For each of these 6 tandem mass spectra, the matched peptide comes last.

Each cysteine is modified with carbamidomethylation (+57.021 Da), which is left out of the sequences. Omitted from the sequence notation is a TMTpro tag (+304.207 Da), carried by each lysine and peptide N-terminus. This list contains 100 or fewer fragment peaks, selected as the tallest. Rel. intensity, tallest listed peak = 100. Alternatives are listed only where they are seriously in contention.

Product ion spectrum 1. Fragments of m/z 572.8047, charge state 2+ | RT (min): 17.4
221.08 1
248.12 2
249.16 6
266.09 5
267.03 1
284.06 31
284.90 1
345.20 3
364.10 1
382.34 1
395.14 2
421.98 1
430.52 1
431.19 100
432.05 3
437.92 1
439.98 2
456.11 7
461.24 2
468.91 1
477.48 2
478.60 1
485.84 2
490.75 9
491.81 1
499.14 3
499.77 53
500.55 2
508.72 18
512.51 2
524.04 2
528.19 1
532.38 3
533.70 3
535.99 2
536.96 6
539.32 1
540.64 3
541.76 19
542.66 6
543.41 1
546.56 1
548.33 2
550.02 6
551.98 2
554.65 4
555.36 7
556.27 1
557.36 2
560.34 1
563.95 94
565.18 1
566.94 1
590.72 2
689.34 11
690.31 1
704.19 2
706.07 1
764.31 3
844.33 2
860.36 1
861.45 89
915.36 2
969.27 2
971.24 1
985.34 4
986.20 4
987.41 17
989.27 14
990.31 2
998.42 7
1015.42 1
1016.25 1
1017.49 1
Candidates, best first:
  RVEGDHQ: 85%
Taxon: Homo sapiens; Order not shown by the fragments: R1-E3, G4-D5
Fragment annotation: 284.06 (y2+), 456.11 (y4+), 689.34 (b3+), 861.45 (b5+), 431.19 (b5++), 998.42 (b6+), 499.77 (b6++), 266.09 (y2-H2O+), 490.75 (b6-H2O++), 532.38 (a2+), 563.95 (prec-H2O++), 690.31 (b3+ iso1)

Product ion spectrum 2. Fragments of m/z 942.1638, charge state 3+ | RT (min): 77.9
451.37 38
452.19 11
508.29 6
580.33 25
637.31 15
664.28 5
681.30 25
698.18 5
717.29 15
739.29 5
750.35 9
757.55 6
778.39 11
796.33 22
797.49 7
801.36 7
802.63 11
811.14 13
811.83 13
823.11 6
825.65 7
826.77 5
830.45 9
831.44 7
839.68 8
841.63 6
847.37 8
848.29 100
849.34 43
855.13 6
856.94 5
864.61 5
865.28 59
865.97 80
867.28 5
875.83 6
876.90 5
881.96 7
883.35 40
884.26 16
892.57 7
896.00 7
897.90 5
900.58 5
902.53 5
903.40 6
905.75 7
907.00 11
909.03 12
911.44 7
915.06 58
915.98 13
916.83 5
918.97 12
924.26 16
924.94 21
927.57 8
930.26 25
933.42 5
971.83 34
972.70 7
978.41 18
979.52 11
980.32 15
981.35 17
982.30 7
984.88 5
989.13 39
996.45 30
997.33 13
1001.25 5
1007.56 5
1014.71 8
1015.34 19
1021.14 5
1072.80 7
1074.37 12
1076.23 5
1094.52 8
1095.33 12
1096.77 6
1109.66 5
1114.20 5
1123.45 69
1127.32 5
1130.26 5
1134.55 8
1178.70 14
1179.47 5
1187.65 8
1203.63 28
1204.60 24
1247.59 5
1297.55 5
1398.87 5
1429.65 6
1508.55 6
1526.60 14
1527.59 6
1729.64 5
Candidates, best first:
  EGILMPEEPETQAVLSDTEK: 99%
Taxon: Homo sapiens; Order not shown by the fragments: E1-L4, P6-E7, P9-E10, T11-A13
Fragment annotation: 451.37 (y1+), 580.33 (y2+), 681.30 (y3+), 796.33 (y4+), 883.35 (y5+), 996.45 (y6+), 1095.33 (y7+), 811.83 (y12++), 875.83 (y13++), 989.13 (y15++), 717.29 (b4+), 848.29 (b5+), 1074.37 (b7+), 1203.63 (b8+), 1429.65 (b10+), 1729.64 (b13+), 865.28 (b13++), 915.06 (b14++), 971.83 (b15++), 1015.34 (b16++), 1123.45 (b18++), 1187.65 (b19++), 664.28 (y3-NH3+), 778.39 (y4-H2O+), 978.41 (y6-H2O+), 1178.70 (b19-H2O++), 452.19 (y1+ iso1), 797.49 (y4+ iso1), 849.34 (b5+ iso1), 884.26 (y5+ iso1), 979.52 (y6-H2O+ iso1), 997.33 (y6+ iso1), 1204.60 (b8+ iso1)

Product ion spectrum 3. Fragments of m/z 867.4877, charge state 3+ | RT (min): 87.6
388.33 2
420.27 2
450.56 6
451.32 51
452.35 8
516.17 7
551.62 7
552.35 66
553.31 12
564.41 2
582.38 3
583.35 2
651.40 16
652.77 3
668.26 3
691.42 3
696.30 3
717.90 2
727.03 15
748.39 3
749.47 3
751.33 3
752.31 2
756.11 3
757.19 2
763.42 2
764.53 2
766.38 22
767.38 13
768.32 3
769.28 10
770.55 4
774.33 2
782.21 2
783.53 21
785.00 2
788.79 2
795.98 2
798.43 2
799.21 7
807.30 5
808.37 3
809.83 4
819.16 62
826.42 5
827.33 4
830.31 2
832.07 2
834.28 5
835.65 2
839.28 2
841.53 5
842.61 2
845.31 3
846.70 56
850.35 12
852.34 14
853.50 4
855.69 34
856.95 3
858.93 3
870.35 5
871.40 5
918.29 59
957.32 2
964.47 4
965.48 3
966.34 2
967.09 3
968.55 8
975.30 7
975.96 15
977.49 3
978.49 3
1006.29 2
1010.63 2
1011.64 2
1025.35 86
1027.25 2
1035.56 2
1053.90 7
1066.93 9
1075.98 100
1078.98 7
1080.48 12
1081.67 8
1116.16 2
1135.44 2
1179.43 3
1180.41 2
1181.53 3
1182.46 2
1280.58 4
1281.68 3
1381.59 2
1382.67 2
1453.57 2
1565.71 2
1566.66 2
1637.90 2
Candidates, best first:
  DTFTTPGPPYALAVVDVTK: 99%
Taxon: Homo sapiens; Order not shown by the fragments: D1-F3, P6-Y10
Fragment annotation: 451.32 (y1+), 552.35 (y2+), 651.40 (y3+), 766.38 (y4+), 964.47 (y6+), 1035.56 (y7+), 668.26 (b3+), 769.28 (b4+), 870.35 (b5+), 1381.59 (b10+), 727.03 (b11++), 1565.71 (b12+), 783.53 (b12++), 819.16 (b13++), 918.29 (b15++), 975.96 (b16++), 1025.35 (b17++), 1075.98 (b18++), 748.39 (y4-H2O+), 751.33 (b4-H2O+), 852.34 (b5-H2O+), 1066.93 (b18-H2O++ or b18-NH3++), 452.35 (y1+ iso1), 553.31 (y2+ iso1), 752.31 (b4-H2O+ iso1), 767.38 (y4+ iso1), 853.50 (b5-H2O+ iso1), 965.48 (y6+ iso1), 1566.66 (b12+ iso1)

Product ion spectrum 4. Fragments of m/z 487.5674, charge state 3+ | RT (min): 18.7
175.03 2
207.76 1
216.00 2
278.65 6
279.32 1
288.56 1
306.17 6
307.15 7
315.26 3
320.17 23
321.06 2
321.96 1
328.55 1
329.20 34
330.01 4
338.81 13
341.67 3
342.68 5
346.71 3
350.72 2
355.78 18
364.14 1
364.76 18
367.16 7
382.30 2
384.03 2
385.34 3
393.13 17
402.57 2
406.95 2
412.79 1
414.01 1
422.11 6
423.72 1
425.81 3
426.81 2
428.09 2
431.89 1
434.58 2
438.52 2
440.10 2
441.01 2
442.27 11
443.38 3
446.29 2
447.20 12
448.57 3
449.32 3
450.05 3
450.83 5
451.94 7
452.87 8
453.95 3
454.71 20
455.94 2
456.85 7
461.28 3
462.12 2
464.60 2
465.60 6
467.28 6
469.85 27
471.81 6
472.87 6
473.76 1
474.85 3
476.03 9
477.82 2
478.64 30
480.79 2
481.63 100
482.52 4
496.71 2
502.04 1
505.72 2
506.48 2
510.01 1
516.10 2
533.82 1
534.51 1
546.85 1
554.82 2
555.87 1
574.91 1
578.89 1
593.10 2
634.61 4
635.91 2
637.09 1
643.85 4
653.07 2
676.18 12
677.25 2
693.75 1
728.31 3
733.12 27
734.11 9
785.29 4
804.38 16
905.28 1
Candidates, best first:
  HNTAGPECDR: 99%
Taxon: Homo sapiens; Order not shown by the fragments: N2-T3, P6-E7, C8-D9
Fragment annotation: 175.03 (y1+), 450.05 (y3+), 676.18 (y5+), 338.81 (y5++), 733.12 (y6+), 367.16 (y6++), 804.38 (y7+), 442.27 (b1+), 329.20 (b3++), 728.31 (b4+), 364.76 (b4++), 785.29 (b5+), 393.13 (b5++), 643.85 (b9++), 481.63 (prec-H2O+++), 443.38 (b1+ iso1), 677.25 (y5+ iso1), 734.11 (y6+ iso1)

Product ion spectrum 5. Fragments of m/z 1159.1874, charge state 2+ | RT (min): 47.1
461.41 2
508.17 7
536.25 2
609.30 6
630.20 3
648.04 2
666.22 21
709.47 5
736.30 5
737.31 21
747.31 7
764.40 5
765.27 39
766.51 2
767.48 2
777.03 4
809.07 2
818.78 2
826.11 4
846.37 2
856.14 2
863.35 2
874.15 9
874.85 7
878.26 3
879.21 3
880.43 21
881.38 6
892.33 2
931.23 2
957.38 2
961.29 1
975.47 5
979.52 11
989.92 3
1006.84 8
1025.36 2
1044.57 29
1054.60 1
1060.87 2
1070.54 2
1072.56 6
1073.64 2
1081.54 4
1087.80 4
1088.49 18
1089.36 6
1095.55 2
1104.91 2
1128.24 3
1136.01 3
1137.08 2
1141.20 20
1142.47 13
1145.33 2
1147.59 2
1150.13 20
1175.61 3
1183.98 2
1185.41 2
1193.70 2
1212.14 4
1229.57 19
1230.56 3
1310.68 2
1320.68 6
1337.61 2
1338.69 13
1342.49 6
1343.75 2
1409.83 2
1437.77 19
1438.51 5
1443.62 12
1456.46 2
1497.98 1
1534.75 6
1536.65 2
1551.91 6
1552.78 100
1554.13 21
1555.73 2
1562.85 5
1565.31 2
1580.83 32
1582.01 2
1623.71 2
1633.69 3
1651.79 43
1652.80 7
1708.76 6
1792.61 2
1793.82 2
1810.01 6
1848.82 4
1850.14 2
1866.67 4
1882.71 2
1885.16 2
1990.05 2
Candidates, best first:
  KHTLSYVDVGTGK: 99%
Taxon: Homo sapiens; Order not shown by the fragments: G12-K13
Fragment annotation: 508.17 (y2+), 609.30 (y3+), 666.22 (y4+), 765.27 (y5+), 880.43 (y6+), 979.52 (y7+), 1142.47 (y8+), 1229.57 (y9+), 1443.62 (y11+), 1580.83 (y12+), 737.31 (b1+), 975.47 (b3+), 1088.49 (b4+), 1175.61 (b5+), 1338.69 (b6+), 1437.77 (b7+), 1552.78 (b8+), 1651.79 (b9+), 1708.76 (b10+), 1810.01 (b11+), 747.31 (y5-H2O+), 863.35 (y6-NH3+), 1562.85 (y12-H2O+), 1070.54 (b4-H2O+), 1320.68 (b6-H2O+), 1534.75 (b8-H2O+), 1848.82 (b12-H2O+), 709.47 (a1+), 846.37 (a2+), 1147.59 (a5+), 1310.68 (a6+), 1409.83 (a7+), 1150.13 (prec-H2O++), 881.38 (y6+ iso1), 1089.36 (b4+ iso1), 1230.56 (y9+ iso1), 1582.01 (y12+ iso1), 1652.80 (b9+ iso1)

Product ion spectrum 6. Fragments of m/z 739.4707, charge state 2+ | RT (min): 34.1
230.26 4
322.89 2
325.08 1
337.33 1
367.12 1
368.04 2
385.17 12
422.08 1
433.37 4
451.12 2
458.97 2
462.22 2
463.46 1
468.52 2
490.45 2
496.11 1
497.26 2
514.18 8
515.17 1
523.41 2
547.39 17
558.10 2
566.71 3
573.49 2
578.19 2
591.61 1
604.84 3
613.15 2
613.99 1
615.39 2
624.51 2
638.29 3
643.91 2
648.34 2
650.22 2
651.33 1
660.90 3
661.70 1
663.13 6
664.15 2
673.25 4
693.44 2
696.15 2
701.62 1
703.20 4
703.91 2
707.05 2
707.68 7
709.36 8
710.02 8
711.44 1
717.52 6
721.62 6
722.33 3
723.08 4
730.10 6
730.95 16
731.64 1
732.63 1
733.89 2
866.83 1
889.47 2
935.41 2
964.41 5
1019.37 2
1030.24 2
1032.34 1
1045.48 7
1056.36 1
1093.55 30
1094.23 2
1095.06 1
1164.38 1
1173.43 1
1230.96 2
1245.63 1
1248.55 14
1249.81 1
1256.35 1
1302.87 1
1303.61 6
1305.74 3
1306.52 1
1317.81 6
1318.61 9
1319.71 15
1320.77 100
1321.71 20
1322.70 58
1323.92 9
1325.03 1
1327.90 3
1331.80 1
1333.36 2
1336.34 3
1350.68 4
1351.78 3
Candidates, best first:
  QKVEPLR: 90%
Taxon: Homo sapiens; Order not shown by the fragments: P5-L6
Fragment annotation: 385.17 (y3+), 514.18 (y4+), 613.15 (y5+), 1045.48 (y6+), 523.41 (y6++), 964.41 (b3+), 1093.55 (b4+), 547.39 (b4++), 1303.61 (b6+), 515.17 (y4+ iso1)

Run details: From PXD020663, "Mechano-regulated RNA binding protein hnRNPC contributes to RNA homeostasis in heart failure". The sample originates from Homo sapiens. Digestion protease: trypsin. Instrument: Orbitrap Fusion Lumos; fragmentation: CID. MS2 resolution: low (0.5 m/z tolerance).